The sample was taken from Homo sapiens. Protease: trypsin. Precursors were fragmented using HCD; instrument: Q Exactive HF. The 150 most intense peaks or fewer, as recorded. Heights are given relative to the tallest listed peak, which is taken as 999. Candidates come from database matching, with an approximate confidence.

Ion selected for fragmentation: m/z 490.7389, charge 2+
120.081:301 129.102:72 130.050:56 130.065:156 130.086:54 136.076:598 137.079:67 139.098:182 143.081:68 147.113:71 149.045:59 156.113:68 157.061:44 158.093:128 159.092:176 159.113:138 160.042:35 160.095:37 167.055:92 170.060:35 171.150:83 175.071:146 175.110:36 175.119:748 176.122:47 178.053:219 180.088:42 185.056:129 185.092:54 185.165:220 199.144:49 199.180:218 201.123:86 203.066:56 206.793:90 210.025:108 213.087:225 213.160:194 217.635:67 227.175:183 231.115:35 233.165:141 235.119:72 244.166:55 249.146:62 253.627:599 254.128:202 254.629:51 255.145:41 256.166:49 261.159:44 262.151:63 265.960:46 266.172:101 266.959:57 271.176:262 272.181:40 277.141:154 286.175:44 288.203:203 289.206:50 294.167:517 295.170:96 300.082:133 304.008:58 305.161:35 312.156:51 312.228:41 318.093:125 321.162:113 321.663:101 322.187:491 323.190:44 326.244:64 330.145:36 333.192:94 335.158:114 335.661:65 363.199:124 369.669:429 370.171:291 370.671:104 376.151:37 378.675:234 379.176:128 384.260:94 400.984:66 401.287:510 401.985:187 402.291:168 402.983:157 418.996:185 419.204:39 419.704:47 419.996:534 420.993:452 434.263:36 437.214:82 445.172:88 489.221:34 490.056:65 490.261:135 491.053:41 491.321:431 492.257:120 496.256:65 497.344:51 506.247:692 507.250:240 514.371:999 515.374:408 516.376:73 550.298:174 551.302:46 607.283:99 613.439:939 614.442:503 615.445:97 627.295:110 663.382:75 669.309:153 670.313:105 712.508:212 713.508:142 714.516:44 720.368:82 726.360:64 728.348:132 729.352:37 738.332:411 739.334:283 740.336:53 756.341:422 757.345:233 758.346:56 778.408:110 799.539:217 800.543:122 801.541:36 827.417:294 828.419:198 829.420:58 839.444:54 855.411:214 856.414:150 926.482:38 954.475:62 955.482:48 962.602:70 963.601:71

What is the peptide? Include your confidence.
DSDIIDFR (99%)

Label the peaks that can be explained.
mz,ion
120.08,immonium F
158.09,y1-NH3
175.07,a2
175.12,y1
176.12,y1 iso1
185.06,b2-H2O
203.07,b2
300.08,b3-H2O
305.16,y2-NH3
318.09,b3
322.19,y2
323.19,y2 iso1
419.20,y3-H2O
437.21,y3
550.30,y4
551.30,y4 iso1
663.38,y5
778.41,y6
Apparently also in the isolation window: RHPDYSVVLLLR (3+, m/z 489.95): y2 288.20, b2 294.17, y3 401.29, b4 506.25, y4 514.37, y5 613.44, b5 669.31, y6 712.51, b6 756.34, y7 799.54, b7 855.41, b8 954.48, y8 962.60